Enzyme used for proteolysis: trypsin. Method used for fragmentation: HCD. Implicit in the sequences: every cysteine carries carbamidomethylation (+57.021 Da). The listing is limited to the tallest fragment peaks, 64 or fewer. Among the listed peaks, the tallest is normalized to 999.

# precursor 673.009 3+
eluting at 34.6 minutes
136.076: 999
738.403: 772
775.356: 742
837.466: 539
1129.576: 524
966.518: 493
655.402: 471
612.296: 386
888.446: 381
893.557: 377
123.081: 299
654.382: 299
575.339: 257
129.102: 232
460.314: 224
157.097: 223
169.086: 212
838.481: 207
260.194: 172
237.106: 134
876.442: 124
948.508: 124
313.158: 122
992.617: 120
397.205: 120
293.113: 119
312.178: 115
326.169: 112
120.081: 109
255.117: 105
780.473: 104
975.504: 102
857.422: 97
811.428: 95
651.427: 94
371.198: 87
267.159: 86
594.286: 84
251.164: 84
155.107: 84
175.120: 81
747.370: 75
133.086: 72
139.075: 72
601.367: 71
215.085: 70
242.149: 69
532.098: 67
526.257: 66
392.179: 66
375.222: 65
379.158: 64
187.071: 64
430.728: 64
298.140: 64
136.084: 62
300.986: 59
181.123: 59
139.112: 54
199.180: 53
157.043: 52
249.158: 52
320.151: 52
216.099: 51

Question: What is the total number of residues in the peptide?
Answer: Residue count: 17.

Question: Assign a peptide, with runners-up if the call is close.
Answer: APEVSQYIYQ(deam)VYDSILK (almost certain, 99%)

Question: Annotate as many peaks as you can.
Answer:
ion	m/z
y2	260.194
y4	460.314
y5	575.339
y6	738.403
y7	837.466
y8	966.518
y9	1129.576
b3	298.140
b4	397.205
b6	612.296
b7	775.356
b8	888.446
y1-H2O	129.102
y8-H2O	948.508
b6-H2O	594.286
a7	747.370
int SQ	216.099
int YQ(deam)	293.113
int PEV	326.169
int SQY	379.158
int YQ(deam)V	392.179
immonium Y	136.076

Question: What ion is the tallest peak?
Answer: The peak at m/z 136.076 is the ion immonium Y, which here means the immonium ion of tyrosine.

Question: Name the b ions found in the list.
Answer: b3, b4, b6, b7 and b8.